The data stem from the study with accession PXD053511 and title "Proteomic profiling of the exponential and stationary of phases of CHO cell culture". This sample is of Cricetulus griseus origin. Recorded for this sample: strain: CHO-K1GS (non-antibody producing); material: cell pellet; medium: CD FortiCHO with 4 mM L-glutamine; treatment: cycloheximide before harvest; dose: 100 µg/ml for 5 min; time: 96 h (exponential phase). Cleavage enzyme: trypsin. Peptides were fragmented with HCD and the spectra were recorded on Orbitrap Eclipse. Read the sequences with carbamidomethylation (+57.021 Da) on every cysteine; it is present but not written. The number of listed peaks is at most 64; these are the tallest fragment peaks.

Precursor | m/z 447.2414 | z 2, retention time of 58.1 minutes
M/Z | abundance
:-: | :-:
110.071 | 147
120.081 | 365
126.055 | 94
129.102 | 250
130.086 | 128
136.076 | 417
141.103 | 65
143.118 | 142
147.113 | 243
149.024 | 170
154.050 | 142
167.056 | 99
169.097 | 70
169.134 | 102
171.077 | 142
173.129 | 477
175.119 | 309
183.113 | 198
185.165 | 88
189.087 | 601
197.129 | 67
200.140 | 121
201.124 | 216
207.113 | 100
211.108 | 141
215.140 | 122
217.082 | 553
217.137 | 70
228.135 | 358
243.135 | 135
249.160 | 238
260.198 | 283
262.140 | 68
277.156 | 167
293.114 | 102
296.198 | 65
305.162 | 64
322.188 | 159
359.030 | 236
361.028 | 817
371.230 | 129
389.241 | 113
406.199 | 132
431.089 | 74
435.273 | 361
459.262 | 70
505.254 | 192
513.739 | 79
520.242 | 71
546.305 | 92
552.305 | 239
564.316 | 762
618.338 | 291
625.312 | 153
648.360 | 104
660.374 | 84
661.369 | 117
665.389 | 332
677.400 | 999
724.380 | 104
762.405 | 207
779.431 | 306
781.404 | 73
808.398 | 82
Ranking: {"SIEFLER": 0.40}
Observed mass: 892.468 Da
Interpreted peaks: y4 at 564.316 | a2 at 173.129 | immonium F at 120.081 | y1 at 175.119 | b2 at 201.124 | b2-H2O at 183.113 | y4-H2O at 546.305